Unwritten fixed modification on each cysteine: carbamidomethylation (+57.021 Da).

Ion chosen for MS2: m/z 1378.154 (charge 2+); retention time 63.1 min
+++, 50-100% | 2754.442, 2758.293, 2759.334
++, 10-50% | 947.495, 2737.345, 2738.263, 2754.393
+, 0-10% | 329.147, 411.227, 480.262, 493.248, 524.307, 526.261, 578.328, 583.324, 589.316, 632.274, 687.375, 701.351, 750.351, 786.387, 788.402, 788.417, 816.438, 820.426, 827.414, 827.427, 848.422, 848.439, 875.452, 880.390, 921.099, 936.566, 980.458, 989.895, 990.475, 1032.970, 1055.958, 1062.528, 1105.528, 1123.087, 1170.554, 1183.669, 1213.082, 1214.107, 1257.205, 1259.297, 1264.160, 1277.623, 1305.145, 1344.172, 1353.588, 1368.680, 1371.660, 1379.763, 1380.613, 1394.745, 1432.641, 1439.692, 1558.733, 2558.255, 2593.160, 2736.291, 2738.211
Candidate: LMELFDVVDFNGDGVNDSTYITYK (0.90)
Intensity explained: 11%
Order taken from the database: L1-V7, F10-N11, G12-N16, T22-K24
Peak labels:
b8	947.495
y3	411.227
y6	788.417
y7	875.452
b9	1062.528
b7	848.422
y5	687.375
y8	990.475
a7	820.426
y4	524.307
y13	1432.641

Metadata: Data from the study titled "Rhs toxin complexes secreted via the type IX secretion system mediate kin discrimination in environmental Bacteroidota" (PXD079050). The sample is from Chryseobacterium nematophagum. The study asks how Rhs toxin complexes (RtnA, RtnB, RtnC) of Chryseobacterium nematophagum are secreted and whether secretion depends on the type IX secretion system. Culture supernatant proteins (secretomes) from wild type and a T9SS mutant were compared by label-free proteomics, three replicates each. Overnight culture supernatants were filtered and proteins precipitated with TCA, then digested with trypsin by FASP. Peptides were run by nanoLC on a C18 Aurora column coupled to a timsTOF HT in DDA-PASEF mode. Sample details: material: culture supernatant (secreted proteins); time: overnight culture; extract: TCA precipitation. Digestion of the proteins employed trypsin. The mass spectrometer used for acquisition was timsTOF HT.